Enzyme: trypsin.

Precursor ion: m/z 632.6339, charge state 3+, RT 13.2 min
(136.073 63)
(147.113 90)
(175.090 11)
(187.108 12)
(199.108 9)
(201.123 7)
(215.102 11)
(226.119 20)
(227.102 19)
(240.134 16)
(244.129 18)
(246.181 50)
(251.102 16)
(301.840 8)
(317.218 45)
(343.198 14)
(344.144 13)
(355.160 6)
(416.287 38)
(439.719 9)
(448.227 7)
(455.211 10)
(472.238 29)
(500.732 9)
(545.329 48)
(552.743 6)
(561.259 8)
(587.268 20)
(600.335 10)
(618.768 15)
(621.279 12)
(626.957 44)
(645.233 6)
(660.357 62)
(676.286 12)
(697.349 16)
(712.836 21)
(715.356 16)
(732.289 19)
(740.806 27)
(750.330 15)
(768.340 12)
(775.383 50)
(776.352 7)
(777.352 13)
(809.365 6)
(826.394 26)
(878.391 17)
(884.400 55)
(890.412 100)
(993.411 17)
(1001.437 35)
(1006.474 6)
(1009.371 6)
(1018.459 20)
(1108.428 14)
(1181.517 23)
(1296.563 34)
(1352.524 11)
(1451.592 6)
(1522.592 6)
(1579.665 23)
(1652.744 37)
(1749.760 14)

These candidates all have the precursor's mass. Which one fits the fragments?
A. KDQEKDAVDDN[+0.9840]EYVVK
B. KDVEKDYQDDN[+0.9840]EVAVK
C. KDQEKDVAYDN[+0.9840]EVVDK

Result: B, KDVEKDYQDDN[+0.9840]EVAVK. Ion types: b and y; matched: 6 for A, 25 for B and 6 for C.

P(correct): 0.99
Identified fragments: y(1) at 147.113, int(DV-CO) at 187.108, int(DV) at 215.102, b(2)-H2O at 226.119, b(2)-NH3 at 227.102, b(2) at 244.129, y(2) at 246.181, y(3) at 317.218, b(3) at 343.198, int(DVE) at 344.144, y(4) at 416.287, b(7)²⁺ at 439.719, b(4)-NH3 at 455.211, b(4) at 472.238, y(9)-H2O²⁺ at 500.732, y(5) at 545.329, b(9)-NH3²⁺ at 552.743, b(9)²⁺ at 561.259, b(5) at 600.335, b(10)²⁺ at 618.768, parent-NH3³⁺ at 626.957, y(6) at 660.357, b(11)²⁺ at 676.286, b(6)-H2O at 697.349, y(12)²⁺ at 712.836, b(6) at 715.356, b(12)-NH3²⁺ at 732.289, b(12)²⁺ at 740.806, y(13)-H2O²⁺ at 768.340, y(7) at 775.383, y(13)²⁺ at 777.352, y(15)²⁺ at 884.400, y(8) at 890.412, y(9)-NH3 at 1001.437, b(8) at 1006.474, y(9) at 1018.459, y(11) at 1296.563, b(13) at 1579.665